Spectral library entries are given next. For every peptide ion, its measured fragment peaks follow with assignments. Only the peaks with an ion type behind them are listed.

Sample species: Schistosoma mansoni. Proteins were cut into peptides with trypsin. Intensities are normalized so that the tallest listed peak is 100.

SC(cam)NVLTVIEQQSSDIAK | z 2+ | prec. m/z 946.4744
    130.086:41.4 (y1-NH3)
    147.113:67.5 (y1)
    200.140:25.5 (y2-H2O)
    201.123:47.7 (y2-NH3)
    218.150:21.3 (y2)
    248.069:100.0 (b2)
    327.203:22.0 (internal-NVL)
    362.112:65.8 (b3)
    433.188:40.1 (a4)
    461.180:60.2 (b4)
    620.328:24.8 (y6)
    731.362:19.1 (y7-NH3)
    1005.482:46.7 (y9)
    1118.568:48.9 (y10)
    1318.672:25.2 (y12)
    1319.687:40.3 (y12 iso1)
Probability: 99%